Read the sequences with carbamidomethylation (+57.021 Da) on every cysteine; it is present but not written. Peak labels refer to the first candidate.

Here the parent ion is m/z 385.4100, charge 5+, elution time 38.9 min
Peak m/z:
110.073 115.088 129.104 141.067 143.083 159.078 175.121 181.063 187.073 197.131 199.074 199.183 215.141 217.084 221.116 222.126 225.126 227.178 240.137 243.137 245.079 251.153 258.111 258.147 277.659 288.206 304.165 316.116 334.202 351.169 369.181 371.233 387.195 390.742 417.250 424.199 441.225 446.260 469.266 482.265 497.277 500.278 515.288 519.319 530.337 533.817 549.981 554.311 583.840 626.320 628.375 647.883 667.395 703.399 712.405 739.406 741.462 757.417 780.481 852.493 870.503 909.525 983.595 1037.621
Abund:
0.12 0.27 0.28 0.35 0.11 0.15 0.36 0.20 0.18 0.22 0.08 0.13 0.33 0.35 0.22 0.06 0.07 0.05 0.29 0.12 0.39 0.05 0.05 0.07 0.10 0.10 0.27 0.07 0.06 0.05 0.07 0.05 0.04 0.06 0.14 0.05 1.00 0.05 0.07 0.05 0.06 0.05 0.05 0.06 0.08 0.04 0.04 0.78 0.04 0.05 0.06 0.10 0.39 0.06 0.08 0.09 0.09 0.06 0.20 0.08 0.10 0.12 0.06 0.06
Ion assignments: 110.073 [H immonium]; 115.088 [a2]; 143.083 [b2]; 159.078 [internal AD-CO]; 175.121 [y1]; 187.073 [internal AD]; 199.183 [internal LL-CO]; 215.141 [internal EI-CO]; 217.084 [internal DE-CO]; 221.116 [y3^2+]; 225.126 [internal EI-H2O]; 227.178 [internal LL]; 240.137 [internal EK-H2O]; 243.137 [internal EI]; 245.079 [internal DE]; 251.153 [internal IH]; 258.111 [b3]; 258.147 [internal EK]; 277.659 [y4^2+]; 304.165 [y2]; 316.116 [internal ADE]; 334.202 [y5^2+]; 369.181 [internal EKE-H2O]; 371.233 [internal IEK]; 387.195 [internal EKE]; 390.742 [y6^2+]; 424.199 [y3-NH3]; 441.225 [y3]; 446.260 [y7-H2O^2+]; 500.278 [internal EIEK]; 515.288 [internal EKEK]; 519.319 [y8^2+]; 554.311 [y4]; 583.840 [y9^2+]; 647.883 [y10^2+]; 667.395 [y5]; 703.399 [y11-H2O^2+]; 712.405 [y11^2+]; 780.481 [y6]; 909.525 [y7]; 1037.621 [y8]
Interpretation: AADEIEKEKELLIHER
Estimated confidence: good
Modified residues: none
Theoretical neutral mass: 1922.0109 Da
Precursor error: +1.4 ppm
Matched intensity: 75%
Bonds covered: 13 of 15
Organism: Homo sapiens

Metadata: The sample originates from Homo sapiens. Proteolytic enzyme: trypsin. Spectra were acquired by HCD fragmentation.